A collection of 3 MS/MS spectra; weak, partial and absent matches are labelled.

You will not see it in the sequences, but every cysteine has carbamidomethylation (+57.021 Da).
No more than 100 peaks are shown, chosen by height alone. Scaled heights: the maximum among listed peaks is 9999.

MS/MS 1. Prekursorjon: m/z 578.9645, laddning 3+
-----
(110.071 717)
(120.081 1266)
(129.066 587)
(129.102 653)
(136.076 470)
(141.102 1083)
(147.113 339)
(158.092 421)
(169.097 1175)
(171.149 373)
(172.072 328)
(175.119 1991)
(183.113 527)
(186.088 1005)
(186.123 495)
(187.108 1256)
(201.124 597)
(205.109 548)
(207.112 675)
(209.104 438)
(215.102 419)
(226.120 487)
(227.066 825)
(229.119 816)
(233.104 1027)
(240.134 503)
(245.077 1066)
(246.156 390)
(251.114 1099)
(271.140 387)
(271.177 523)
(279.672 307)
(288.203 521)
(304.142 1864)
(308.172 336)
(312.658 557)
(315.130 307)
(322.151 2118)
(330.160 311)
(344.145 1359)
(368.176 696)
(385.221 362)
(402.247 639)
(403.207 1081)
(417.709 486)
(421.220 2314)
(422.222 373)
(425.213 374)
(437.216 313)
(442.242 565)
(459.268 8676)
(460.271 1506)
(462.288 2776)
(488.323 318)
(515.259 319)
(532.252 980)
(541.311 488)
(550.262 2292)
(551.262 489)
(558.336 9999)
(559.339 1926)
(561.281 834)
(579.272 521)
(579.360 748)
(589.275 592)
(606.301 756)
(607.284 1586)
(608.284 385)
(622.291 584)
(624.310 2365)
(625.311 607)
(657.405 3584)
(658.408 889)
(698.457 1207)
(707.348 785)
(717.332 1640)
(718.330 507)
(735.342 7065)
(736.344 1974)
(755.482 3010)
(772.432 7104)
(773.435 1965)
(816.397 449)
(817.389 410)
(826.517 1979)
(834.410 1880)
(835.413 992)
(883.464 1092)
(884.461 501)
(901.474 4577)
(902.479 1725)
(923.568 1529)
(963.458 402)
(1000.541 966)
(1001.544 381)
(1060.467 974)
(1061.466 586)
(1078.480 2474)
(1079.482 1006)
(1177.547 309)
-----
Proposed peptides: unassigned

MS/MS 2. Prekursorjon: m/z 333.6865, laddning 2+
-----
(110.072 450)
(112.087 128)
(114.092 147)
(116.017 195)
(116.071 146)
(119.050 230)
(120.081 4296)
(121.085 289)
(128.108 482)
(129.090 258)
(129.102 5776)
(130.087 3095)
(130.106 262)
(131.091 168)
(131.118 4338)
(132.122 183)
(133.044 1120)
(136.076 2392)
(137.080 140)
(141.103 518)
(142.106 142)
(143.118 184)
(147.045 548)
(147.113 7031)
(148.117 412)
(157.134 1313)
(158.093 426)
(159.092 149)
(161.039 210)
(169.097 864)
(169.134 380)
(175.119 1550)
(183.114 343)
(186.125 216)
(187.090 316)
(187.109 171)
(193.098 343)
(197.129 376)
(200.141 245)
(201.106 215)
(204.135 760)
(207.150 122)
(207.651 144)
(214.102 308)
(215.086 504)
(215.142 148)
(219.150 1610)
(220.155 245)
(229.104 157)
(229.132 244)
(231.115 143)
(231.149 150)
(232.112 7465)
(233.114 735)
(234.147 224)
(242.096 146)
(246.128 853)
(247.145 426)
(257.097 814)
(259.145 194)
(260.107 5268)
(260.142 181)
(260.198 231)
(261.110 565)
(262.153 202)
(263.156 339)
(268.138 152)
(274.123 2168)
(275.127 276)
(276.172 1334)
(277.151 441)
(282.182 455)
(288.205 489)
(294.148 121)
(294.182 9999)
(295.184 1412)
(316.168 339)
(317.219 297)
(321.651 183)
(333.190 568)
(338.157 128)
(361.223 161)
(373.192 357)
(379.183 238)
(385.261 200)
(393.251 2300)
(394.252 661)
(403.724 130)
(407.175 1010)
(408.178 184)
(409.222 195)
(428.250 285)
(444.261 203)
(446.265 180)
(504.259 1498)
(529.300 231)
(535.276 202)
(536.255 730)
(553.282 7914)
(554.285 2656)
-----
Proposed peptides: none found

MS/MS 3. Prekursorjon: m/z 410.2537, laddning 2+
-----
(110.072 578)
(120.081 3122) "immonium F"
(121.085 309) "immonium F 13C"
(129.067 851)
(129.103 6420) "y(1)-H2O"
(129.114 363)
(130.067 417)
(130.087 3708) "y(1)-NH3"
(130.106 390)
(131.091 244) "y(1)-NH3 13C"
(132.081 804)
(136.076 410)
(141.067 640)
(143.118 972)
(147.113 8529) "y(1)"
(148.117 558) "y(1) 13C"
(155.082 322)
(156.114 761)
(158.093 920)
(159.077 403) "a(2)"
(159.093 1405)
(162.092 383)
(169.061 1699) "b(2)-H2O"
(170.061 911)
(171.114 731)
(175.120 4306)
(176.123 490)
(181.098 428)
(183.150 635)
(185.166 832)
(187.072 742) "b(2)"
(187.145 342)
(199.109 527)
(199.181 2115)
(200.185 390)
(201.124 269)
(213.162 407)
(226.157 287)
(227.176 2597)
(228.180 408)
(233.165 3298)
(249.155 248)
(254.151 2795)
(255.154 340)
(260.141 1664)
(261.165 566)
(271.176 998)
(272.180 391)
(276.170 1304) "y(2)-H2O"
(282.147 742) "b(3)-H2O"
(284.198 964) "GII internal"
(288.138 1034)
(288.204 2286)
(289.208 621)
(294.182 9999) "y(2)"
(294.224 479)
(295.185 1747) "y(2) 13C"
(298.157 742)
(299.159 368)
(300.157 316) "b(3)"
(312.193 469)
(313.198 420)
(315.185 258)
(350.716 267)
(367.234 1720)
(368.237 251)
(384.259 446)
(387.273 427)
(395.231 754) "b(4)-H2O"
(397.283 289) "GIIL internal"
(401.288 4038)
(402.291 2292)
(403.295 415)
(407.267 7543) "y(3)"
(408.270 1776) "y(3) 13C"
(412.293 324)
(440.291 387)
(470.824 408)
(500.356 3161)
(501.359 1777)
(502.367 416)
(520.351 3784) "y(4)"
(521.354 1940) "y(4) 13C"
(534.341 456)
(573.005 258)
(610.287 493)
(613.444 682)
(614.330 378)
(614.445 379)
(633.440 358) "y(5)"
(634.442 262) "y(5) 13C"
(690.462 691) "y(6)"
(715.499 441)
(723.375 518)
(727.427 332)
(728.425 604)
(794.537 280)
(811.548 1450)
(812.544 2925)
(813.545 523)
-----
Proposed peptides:
* EGIILFK: 0.95

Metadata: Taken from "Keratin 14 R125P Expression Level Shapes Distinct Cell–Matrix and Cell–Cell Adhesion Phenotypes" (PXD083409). The analysed material came from Homo sapiens. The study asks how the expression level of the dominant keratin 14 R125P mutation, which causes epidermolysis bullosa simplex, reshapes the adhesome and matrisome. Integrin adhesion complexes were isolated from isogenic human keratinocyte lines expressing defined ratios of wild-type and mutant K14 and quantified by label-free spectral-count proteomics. The protease here was trypsin. These spectra were measured on Q Exactive HF.